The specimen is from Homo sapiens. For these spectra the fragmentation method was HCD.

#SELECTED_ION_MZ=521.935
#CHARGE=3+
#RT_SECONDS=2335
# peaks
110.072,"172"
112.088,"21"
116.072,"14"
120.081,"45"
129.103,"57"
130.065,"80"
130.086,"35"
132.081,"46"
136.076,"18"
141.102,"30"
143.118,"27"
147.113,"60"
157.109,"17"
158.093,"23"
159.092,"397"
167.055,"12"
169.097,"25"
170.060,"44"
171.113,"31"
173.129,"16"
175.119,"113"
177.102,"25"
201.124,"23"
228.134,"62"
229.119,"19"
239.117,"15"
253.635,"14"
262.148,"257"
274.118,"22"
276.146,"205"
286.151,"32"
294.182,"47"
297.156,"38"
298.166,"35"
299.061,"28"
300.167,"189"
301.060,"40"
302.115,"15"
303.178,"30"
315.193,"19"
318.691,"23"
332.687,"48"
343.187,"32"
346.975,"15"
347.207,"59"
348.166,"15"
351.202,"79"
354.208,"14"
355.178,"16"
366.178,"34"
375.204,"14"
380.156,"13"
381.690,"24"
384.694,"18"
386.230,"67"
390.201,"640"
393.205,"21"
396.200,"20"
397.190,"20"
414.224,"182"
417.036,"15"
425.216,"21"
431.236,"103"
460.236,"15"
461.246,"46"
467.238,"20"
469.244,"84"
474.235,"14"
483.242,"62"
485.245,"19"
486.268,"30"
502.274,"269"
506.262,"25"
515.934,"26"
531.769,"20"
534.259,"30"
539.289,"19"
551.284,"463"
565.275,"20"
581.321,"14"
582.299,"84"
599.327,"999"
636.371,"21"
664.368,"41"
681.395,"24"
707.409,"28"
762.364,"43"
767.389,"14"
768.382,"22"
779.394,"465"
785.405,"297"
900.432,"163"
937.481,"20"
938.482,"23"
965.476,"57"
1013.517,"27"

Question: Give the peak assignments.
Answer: 175.119 -> y1, 303.178 -> y2, 431.236 -> y3, 502.274 -> y4, 599.327 -> y5, 300.167 -> y5 2+, 785.405 -> y6, 393.205 -> y6 2+, 900.432 -> y7, 1013.517 -> y8, 343.187 -> b2, 414.224 -> b3, 551.284 -> b4, 276.146 -> b4 2+, 664.368 -> b5, 332.687 -> b5 2+, 779.394 -> b6, 390.201 -> b6 2+, 965.476 -> b7, 483.242 -> b7 2+, 531.769 -> b8 2+, 157.109 -> y1-H2O, 158.093 -> y1-NH3, 286.151 -> y2-NH3, 485.245 -> y4-NH3, 582.299 -> y5-NH3, 768.382 -> y6-NH3, 384.694 -> y6-NH3 2+, 534.259 -> b4-NH3, 762.364 -> b6-NH3, 381.690 -> b6-NH3 2+, 474.235 -> b7-H2O 2+, 315.193 -> a2, 386.230 -> a3, 636.371 -> a5, 937.481 -> a7, 515.934 -> precursor-H2O 3+, 141.102 -> internal-PA-CO, 169.097 -> internal-PA, 201.124 -> internal-LD-CO, 229.119 -> internal-LD, 274.118 -> internal-DW-CO, 297.156 -> internal-PAQ, 302.115 -> internal-DW, 355.178 -> internal-WPA, 366.178 -> internal-HLD, 425.216 -> internal-PAQQ, 110.072 -> immonium H, 112.088 -> immonium R-NH3, 159.092 -> immonium W, 938.482 -> a7 iso1

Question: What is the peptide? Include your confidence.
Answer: RWAHLDWPAQQR
Match probability: 99%
Also possible: n/a